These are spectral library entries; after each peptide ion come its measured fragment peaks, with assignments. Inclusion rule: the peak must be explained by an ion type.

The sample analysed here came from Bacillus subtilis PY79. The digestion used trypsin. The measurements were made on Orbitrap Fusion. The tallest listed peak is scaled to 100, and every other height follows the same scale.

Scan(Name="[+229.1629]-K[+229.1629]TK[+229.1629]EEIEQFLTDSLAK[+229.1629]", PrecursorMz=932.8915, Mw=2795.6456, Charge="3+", peakList=[(120.081, 7, "immonium F"), (230.171, 100, "tag ion"), (376.277, 43, "y1"), (447.314, 32, "y2"), (560.399, 10, "y3"), (587.431, 11, "b1"), (647.432, 39, "y4"), (762.458, 17, "y5"), (863.506, 28, "y6"), (927.220, 5, "prec-17^3+"), (976.592, 12, "y7"), (1123.661, 6, "y8"), (1146.786, 7, "a4"), (1174.782, 16, "b4"), (1275.829, 24, "a5"), (1303.822, 55, "b5"), (1388.914, 13, "a6"), (1416.910, 20, "b6"), (1517.953, 20, "a7"), (1545.950, 59, "b7"), (1646.014, 25, "a8"), (1656.997, 5, "b8-17"), (1674.008, 62, "b8"), (1793.084, 25, "a9"), (1821.077, 27, "b9"), (1906.168, 7, "a10"), (1934.159, 12, "b10"), (2132.214, 8, "b12-18"), (2150.235, 33, "b12"), (2219.254, 12, "b13-18"), (2796.659, 48, "prec")])
Probability: 99%

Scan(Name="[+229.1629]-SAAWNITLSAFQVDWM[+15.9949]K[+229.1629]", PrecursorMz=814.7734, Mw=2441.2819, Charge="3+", peakList=[(120.081, 10, "immonium F"), (159.092, 10, "immonium W"), (230.171, 45, "tag ion"), (376.278, 20, "y1"), (388.242, 6, "b2"), (459.279, 29, "b3"), (459.315, 9, "y2-64"), (645.360, 30, "b4"), (731.408, 4, "a5"), (759.404, 100, "b5"), (844.498, 3, "a6"), (859.494, 16, "y5-64"), (872.490, 29, "b6"), (955.529, 34, "b7-18"), (973.538, 35, "b7"), (1173.653, 4, "b9")])
Probability: 90%

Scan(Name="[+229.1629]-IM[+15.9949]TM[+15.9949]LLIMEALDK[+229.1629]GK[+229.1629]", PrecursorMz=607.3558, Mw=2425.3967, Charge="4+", peakList=[(230.171, 25, "tag ion"), (261.091, 3, "int(ME)"), (315.260, 3, "a1"), (343.256, 4, "b1"), (376.277, 14, "y1"), (433.299, 11, "y2"), (573.327, 20, "b3-18"), (591.339, 13, "b3"), (600.873, 4, "y7-18^2+"), (674.378, 9, "b4-64"), (720.365, 19, "b4-18"), (738.375, 58, "b4"), (787.461, 10, "b5-64"), (790.560, 36, "y3"), (823.465, 5, "a5"), (851.460, 54, "b5"), (900.545, 10, "b6-64"), (905.583, 24, "y4"), (964.544, 28, "b6"), (1013.627, 3, "b7-64"), (1018.679, 30, "y5"), (1072.679, 7, "y6-17"), (1077.627, 6, "b7"), (1089.709, 43, "y6"), (1201.717, 45, "y7-17"), (1218.750, 51, "y7"), (1349.791, 100, "y8"), (1462.875, 64, "y9")])
Probability: 99%

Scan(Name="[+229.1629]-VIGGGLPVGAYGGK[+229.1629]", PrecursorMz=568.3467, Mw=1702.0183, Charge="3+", peakList=[(136.076, 19, "immonium Y"), (169.134, 14, "int(PV-28)"), (197.129, 6, "int(PV)"), (230.171, 21, "tag ion"), (254.151, 18, "int(PVG)"), (301.245, 3, "a1"), (325.188, 3, "int(GGLP)"), (329.240, 8, "b1"), (376.277, 23, "y1"), (433.299, 17, "y2"), (442.324, 6, "b2"), (472.311, 4, "y3-18"), (490.320, 61, "y3"), (499.346, 3, "b3"), (556.367, 5, "b4"), (585.394, 4, "a5"), (613.390, 56, "b5"), (653.385, 28, "y4"), (698.479, 25, "a6"), (724.423, 5, "y5"), (726.474, 100, "b6"), (781.444, 22, "y6"), (823.529, 7, "b7"), (880.513, 5, "y7"), (922.594, 4, "b8"), (977.567, 2, "y8"), (979.616, 7, "b9"), (1050.655, 4, "b10")])
Probability: 99%

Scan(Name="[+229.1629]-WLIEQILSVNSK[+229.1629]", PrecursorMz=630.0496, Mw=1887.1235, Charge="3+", peakList=[(230.171, 71, "tag ion"), (376.277, 23, "y1"), (416.252, 12, "b1"), (463.310, 28, "y2"), (529.336, 44, "b2"), (560.327, 10, "y3-17"), (577.354, 45, "y3"), (642.422, 53, "b3"), (676.424, 12, "y4"), (743.472, 5, "a4"), (746.431, 7, "y5-17"), (763.456, 42, "y5"), (771.465, 64, "b4"), (871.528, 16, "a5"), (876.543, 10, "y6"), (899.524, 100, "b5"), (1012.608, 18, "b6"), (1194.719, 10, "b8-18")])
Probability: 99%